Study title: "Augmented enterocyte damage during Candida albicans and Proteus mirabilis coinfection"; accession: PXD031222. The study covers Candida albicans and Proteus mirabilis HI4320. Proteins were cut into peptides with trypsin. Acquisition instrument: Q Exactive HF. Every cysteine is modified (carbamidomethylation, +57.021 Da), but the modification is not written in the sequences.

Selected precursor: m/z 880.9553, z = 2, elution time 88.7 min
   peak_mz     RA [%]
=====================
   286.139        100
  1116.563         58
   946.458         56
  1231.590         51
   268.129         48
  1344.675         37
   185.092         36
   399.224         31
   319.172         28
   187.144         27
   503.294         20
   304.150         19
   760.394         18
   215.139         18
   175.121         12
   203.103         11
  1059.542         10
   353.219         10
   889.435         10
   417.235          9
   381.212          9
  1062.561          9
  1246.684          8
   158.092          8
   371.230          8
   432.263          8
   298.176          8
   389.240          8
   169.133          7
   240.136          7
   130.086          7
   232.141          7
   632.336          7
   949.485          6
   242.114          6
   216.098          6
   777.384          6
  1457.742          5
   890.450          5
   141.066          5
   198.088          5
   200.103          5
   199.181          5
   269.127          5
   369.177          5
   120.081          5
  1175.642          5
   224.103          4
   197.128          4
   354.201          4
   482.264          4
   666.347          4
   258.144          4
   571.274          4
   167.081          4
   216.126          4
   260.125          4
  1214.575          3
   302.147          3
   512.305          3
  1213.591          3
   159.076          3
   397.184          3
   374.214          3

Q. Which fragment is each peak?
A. 175.121 = y1, 232.141 = y2, 319.172 = y3, 503.294 = y5, 632.336 = y6, 760.394 = y7, 889.435 = y8, 946.458 = y9, 1059.542 = y10, 1116.563 = y11, 1231.590 = y12, 1344.675 = y13, 203.103 = b2, 304.150 = b3, 417.235 = b4, 158.092 = y1-NH3, 302.147 = y3-NH3, 1213.591 = y12-H2O, 1214.575 = y12-NH3, 185.092 = b2-H2O, 286.139 = b3-H2O, 399.224 = b4-H2O, 512.305 = b5-H2O, 389.240 = a4, 187.144 = internal-TI-CO, 197.128 = internal-TI-H2O, 215.139 = internal-TI, 240.136 = internal-ISG-H2O, 258.144 = internal-ISG

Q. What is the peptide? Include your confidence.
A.
- TTTIIDGLGEQEAISGR | confident, 99%

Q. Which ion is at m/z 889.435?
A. m/z 889.435 is labelled y8, which refers to the last 8 residues (EQEAISGR), charge 1+.